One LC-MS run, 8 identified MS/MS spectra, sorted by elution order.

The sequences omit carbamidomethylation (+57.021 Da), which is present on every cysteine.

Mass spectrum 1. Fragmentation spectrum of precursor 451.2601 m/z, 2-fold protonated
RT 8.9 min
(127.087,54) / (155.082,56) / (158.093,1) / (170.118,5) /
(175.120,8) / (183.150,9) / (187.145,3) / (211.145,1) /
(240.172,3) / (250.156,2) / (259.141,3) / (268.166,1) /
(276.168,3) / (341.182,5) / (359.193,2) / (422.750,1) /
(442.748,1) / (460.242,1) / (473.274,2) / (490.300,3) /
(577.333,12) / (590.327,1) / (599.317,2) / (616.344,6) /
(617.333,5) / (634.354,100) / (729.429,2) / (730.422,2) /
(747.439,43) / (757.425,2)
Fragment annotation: 634.354 is y5 | 155.082 is b2 | 127.087 is a2 | 747.439 is y6 | 577.333 is y4 | 183.150 is int(PI-CO) | 175.120 is y1 | 616.344 is y5-H2O | 617.333 is y5-NH3 | 341.182 is int(GSK(hib)-H2O) | 490.300 is y3 | 259.141 is y2-NH3 | 240.172 is a3 | 276.168 is y2 | 473.274 is y3-NH3 | 250.156 is b3-H2O | 729.429 is y6-H2O | 359.193 is int(GSK(hib)) | 422.750 is y7^2+ | 268.166 is b3 | 211.145 is int(PI) | 158.093 is y1-NH3 | 442.748 is prec-NH3^2+ | 460.242 is int(GSK(hib)T)
Matches:
  GPIGSK(hib)TR (very likely, 90%)
Matched intensity: 95%
Source protein: ATP synthase F(1) complex subunit alpha, mitochondrial (Atp5f1a, Q03265)
Protein positions: 162-169
Species: Mus musculus

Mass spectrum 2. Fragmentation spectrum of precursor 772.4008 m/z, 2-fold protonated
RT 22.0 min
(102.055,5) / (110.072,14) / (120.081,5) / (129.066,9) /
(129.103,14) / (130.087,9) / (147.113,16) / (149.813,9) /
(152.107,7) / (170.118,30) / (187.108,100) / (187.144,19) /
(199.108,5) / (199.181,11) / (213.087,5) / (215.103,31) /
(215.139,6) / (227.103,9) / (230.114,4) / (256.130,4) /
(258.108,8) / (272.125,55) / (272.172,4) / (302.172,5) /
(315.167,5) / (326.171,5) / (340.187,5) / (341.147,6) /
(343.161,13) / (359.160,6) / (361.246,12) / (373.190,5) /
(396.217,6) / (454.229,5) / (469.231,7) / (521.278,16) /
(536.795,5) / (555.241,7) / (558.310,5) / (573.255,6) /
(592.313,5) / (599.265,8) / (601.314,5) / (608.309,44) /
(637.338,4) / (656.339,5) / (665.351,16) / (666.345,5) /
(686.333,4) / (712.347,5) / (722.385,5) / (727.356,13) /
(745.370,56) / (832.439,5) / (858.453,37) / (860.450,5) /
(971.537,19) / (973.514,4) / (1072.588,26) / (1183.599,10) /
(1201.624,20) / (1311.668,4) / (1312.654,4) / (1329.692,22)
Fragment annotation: 187.108 is a2 | 745.370 is y5 | 272.125 is b3 | 608.309 is y4 | 858.453 is y6 | 215.103 is b2 | 1072.588 is y8 | 1329.692 is y11 | 1201.624 is y9 | 971.537 is y7 | 187.144 is int(TL-CO) | 521.278 is y3 | 147.113 is y1 | 665.351 is y11^2+ | 129.103 is y1-H2O | 110.072 is immonium H | 343.161 is b4 | 727.356 is y5-H2O | 361.246 is y2 | 130.087 is y1-NH3 | 129.066 is int(GA) | 258.108 is int(GAE) | 599.265 is int(HSCK(hib)) | 555.241 is b6-H2O | 573.255 is b6 | 359.160 is int(GAET) | 215.139 is int(TL) | 536.795 is y8^2+ | 656.339 is y11-H2O^2+ | 102.055 is immonium E | 601.314 is y9^2+ | 592.313 is y9-H2O^2+ | 315.167 is a4 | 686.333 is b7 | 1312.654 is y11-NH3 | 1311.668 is y11-H2O
Matches:
  DVGAETLLHSCK(hib)K (very likely, 90%)
Matched intensity: 78%
Source protein: Cytosolic non-specific dipeptidase (Cndp2, Q9D1A2)
Protein positions: 290-302
Species: Mus musculus

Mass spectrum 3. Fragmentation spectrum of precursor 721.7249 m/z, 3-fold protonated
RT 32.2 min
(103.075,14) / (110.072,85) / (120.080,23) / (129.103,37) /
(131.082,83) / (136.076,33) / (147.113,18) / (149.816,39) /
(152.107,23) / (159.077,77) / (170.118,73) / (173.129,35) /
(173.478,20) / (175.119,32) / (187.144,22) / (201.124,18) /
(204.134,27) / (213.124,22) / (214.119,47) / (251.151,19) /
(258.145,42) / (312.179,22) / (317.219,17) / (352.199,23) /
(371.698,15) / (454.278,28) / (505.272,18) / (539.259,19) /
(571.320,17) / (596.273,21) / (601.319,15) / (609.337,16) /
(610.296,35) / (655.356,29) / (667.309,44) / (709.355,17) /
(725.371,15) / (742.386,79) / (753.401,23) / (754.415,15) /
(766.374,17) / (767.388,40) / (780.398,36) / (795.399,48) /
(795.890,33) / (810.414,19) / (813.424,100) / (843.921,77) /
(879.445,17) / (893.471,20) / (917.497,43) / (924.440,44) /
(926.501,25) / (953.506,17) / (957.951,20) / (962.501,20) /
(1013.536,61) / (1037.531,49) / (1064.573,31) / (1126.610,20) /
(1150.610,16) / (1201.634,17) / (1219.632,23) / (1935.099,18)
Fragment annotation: 813.424 is y8 | 110.072 is immonium H | 131.082 is a2 | 742.386 is y7 | 159.077 is b2 | 1013.536 is y10 | 1037.531 is b9 | 795.399 is b7 | 924.440 is b8 | 258.145 is b3 | 129.103 is y1-H2O | 173.129 is int(LS-CO) | 655.356 is y6 | 454.278 is y4 | 204.134 is y2 | 926.501 is y9 | 1219.632 is b11-H2O | 352.199 is int(K(hib)H) | 753.401 is y14^2+ | 1126.610 is y11 | 251.151 is int(HL) | 201.124 is int(LS) | 147.113 is y1 | 953.506 is y17^2+ | 317.219 is y3 | 1150.610 is b10 | 371.698 is y7^2+
Matches:
  SAVADK(hib)HELLSLASSNHLGK (very likely, 90%)
Matched intensity: 51%
Source protein: Eukaryotic translation initiation factor 3 subunit H (Eif3h, Q91WK2)
Protein positions: 222-241
Species: Mus musculus

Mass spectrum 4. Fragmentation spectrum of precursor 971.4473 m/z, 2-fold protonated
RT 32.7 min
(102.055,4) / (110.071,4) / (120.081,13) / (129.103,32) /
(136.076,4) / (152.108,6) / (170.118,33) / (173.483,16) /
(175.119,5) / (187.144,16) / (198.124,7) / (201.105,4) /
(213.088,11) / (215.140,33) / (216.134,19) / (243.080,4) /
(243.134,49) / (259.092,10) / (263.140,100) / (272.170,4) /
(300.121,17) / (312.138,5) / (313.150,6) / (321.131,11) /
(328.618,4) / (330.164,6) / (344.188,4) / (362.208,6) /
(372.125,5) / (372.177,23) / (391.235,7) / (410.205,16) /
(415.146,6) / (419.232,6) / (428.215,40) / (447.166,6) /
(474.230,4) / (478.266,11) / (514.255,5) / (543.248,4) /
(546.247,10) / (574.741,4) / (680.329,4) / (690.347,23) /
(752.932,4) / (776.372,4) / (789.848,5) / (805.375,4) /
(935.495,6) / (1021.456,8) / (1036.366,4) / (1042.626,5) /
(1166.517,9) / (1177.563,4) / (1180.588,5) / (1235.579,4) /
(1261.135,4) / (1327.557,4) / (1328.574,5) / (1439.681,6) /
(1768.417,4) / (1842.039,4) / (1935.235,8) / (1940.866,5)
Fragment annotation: 263.140 is y2 | 243.134 is b2 | 428.215 is int(PDSK) | 215.140 is a2 | 372.177 is b3 | 690.347 is y6 | 216.134 is int(SK) | 300.121 is int(PDS) | 120.081 is immonium F | 478.266 is y4 | 213.088 is int(DP) | 259.092 is int(EE) | 1021.456 is y9 | 198.124 is int(SK-H2O) | 391.235 is y3 | 1439.681 is y12 | 419.232 is int(GFK(hib)) | 415.146 is int(DPDS) | 330.164 is int(K(hib)D) | 362.208 is int(FK(hib)) | 1235.579 is y10 | 102.055 is immonium E | 805.375 is y7
Matches:
  LEEMGFK(hib)DTDPDSKPF (very likely, 90%)
Matched intensity: 58%
Cleavage: one end was not made by the enzyme

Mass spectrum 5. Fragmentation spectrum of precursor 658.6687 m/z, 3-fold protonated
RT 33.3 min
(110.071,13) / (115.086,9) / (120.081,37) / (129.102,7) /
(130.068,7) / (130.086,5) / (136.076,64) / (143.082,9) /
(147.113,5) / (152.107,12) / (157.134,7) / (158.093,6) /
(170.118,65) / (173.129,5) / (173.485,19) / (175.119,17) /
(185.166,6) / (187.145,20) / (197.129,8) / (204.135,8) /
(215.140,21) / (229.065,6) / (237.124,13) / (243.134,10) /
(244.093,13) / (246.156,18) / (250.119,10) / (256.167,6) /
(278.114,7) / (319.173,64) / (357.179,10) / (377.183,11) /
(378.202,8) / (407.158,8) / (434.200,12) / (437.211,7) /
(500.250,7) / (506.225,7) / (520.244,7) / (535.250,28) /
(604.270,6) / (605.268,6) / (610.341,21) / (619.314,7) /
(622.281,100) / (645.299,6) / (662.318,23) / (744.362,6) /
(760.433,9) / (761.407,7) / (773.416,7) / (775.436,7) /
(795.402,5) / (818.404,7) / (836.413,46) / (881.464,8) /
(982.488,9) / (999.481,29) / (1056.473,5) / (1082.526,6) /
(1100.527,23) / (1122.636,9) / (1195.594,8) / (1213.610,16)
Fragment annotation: 622.281 is y6 | 136.076 is immonium Y | 319.173 is y3 | 836.413 is y7 | 999.481 is y8 | 535.250 is y5 | 1100.527 is y9 | 662.318 is b6 | 215.140 is int(LT) | 187.145 is int(LT-CO) | 175.119 is y1 | 1213.610 is y10 | 244.093 is int(EN) | 434.200 is y4 | 377.183 is int(NYV) | 243.134 is int(IE) | 250.119 is int(NY-CO) | 357.179 is int(IEN) | 115.086 is a2 | 143.082 is b2 | 378.202 is int(YK(hib)) | 407.158 is int(ENY) | 1195.594 is y10-H2O | 197.129 is int(LT-H2O) | 520.244 is int(IENY) | 818.404 is y7-H2O | 278.114 is int(NY) | 506.225 is int(ENYV) | 744.362 is b7-NH3 | 1082.526 is y9-H2O | 158.093 is y1-NH3 | 604.270 is y6-H2O | 256.167 is b3 | 795.402 is y13^2+
Matches:
  AAIENYVLTYK(hib)STDGSR (very likely, 90%)
Matched intensity: 64%
Source protein: Tenascin-R (Tnr, Q8BYI9)
Protein positions: 1066-1082
Species: Mus musculus

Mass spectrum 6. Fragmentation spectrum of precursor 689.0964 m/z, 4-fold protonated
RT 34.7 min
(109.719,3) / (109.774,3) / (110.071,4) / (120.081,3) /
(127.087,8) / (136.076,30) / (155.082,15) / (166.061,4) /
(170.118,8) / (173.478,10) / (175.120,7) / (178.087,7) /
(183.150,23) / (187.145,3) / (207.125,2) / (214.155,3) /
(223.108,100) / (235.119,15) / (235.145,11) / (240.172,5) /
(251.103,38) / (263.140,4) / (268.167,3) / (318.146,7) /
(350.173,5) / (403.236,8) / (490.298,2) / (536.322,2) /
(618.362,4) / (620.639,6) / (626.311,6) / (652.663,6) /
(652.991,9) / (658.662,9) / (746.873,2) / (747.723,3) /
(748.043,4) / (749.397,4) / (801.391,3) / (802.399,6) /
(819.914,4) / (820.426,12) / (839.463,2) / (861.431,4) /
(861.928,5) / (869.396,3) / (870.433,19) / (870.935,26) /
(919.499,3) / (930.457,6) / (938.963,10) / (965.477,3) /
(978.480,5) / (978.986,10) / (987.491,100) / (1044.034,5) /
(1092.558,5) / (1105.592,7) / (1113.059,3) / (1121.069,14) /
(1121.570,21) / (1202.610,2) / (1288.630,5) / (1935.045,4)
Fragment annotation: 223.108 is a2 | 987.491 is y15^2+ | 251.103 is b2 | 136.076 is immonium Y | 870.935 is y13^2+ iso1 | 1121.570 is y18^2+ iso1 | 870.433 is y13^2+ | 235.119 is int(PH) | 155.082 is int(GP) | 1121.069 is y18^2+ | 235.145 is int(YV-CO) | 938.963 is y14^2+ | 978.986 is y15-NH3^2+ | 658.662 is y15^3+ | 127.087 is int(GP-CO) | 175.120 is y1 | 1105.592 is y8 | 318.146 is int(YGP) | 930.457 is y14-NH3^2+ | 626.311 is y14^3+ | 978.480 is y15-H2O^2+ | 1092.558 is y17^2+ | 861.928 is y13-NH3^2+ | 350.173 is b3 | 1044.034 is y16^2+ | 819.914 is y12^2+ | 861.431 is y13-H2O^2+ | 263.140 is int(YV) | 749.397 is y5 | 618.362 is y4 | 110.071 is immonium H | 747.723 is y18^3+ | 120.081 is immonium F | 919.499 is y7 | 268.167 is int(GPI) | 1202.610 is y19^2+ | 490.298 is y3 | 207.125 is int(PH-CO)
Matches:
  SYVYGPIPHTFDRDWVAMQTK(hib)R (very likely, 85%)
  none of these (long shot, 15%)
Matched intensity: 78%
Source protein: Cytochrome c oxidase subunit 4 isoform 1, mitochondrial (Cox4i1, P19783)
Protein positions: 123-144
Species: Mus musculus

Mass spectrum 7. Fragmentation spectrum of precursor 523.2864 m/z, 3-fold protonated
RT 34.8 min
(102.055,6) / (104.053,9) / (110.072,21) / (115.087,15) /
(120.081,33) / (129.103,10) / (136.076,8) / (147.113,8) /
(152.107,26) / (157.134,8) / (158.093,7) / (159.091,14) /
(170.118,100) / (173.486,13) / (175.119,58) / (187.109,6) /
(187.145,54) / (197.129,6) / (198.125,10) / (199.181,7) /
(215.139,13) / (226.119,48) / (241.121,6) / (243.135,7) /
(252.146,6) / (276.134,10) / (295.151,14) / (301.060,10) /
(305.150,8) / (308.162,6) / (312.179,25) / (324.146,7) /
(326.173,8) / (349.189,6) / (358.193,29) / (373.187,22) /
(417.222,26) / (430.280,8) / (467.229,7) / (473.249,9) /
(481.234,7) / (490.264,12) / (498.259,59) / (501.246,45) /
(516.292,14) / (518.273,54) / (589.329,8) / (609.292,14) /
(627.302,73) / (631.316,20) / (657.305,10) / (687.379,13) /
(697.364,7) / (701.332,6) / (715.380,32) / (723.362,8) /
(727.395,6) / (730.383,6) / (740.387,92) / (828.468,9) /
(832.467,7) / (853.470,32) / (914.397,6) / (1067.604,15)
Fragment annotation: 740.387 is y5 | 627.302 is y4 | 498.259 is y3 | 175.119 is y1 | 226.119 is b2 | 501.246 is b4 | 120.081 is immonium F | 715.380 is b5 | 853.470 is y6 | 358.193 is b5^2+ | 312.179 is y2 | 373.187 is b3 | 110.072 is immonium H | 1067.604 is y7 | 295.151 is y2-NH3 | 609.292 is y4-H2O | 159.091 is immonium W | 215.139 is int(LE-CO) | 490.264 is int(FQK(hib)) | 276.134 is int(QF) | 198.125 is a2 | 473.249 is a4 | 828.468 is b6 | 723.362 is y5-NH3 | 589.329 is y8-H2O^2+ | 305.150 is y4-H2O^2+ | 697.364 is b10^2+ | 243.135 is int(LE) | 324.146 is int(WH) | 481.234 is y3-NH3 | 158.093 is y1-NH3 | 102.055 is immonium E | 241.121 is y3-NH3^2+ | 349.189 is b5-H2O^2+
Matches:
  PQFQK(hib)LLEWHR (very likely, 90%)
Matched intensity: 61%
Cleavage: one end was not made by the enzyme

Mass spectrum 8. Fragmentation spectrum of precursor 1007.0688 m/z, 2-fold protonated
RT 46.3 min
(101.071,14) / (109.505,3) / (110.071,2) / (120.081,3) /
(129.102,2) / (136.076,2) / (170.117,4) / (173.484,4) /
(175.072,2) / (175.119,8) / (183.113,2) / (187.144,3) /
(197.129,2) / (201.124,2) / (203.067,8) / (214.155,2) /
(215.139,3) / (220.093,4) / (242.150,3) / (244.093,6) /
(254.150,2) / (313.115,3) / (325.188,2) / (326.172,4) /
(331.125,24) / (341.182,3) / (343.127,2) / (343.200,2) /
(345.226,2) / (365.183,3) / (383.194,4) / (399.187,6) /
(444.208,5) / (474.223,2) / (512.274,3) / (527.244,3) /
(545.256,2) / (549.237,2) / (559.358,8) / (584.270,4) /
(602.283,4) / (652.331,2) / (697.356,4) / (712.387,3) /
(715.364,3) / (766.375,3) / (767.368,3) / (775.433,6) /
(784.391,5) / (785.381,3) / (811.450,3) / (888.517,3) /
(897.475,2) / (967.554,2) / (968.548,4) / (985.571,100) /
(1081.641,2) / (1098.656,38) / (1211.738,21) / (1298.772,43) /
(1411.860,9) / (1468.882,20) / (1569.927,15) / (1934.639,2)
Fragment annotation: 985.571 is y8 | 1298.772 is y11 | 1098.656 is y9 | 331.125 is b3 | 1211.738 is y10 | 1468.882 is y13 | 1569.927 is y14 | 101.071 is immonium Q | 1411.860 is y12 | 559.358 is y4 | 175.119 is y1 | 203.067 is b2 | 244.093 is int(DQ) | 775.433 is y6 | 444.208 is b4 | 784.391 is b8-H2O | 968.548 is y8-NH3 | 584.270 is b6-H2O | 602.283 is b6 | 697.356 is b7-H2O | 712.387 is int(PLSEK(hib)A) | 888.517 is y7 | 215.139 is int(LT) | 313.115 is b3-H2O | 242.150 is int(QL) | 715.364 is b7 | 527.244 is b5-H2O | 187.144 is int(LT-CO) | 343.200 is int(QLT) | 214.155 is int(QL-CO) | 175.072 is a2 | 545.256 is b5 | 967.554 is y8-H2O | 201.124 is int(LS) | 325.188 is int(QLT-H2O) | 197.129 is int(LT-H2O) | 897.475 is b9-H2O | 183.113 is int(LS-H2O) | 345.226 is y3
Matches:
  SDQLTGLSLLPLSEK(hib)AVR (very likely, 90%)
Matched intensity: 84%
Source protein: Plectin (Plec, Q9QXS1)
Protein positions: 3345-3362
Species: Mus musculus

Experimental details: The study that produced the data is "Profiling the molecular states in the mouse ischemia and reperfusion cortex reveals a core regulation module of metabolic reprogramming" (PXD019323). This sample is of Mus musculus origin. The study examines how lactate accumulating during the ischemia stage of ischemic stroke affects brain injury through protein lysine lactylation. Label-free proteome and lactylproteome profiling compared mouse ischemic cortex from sham mice, mice after 6 h ischemia, and mice after 1.5 h ischemia plus 24 h reperfusion, with three replicates per group. The proteins underwent trypsin digestion. The fragmentation method was HCD, and the measurements were made on Q Exactive Plus.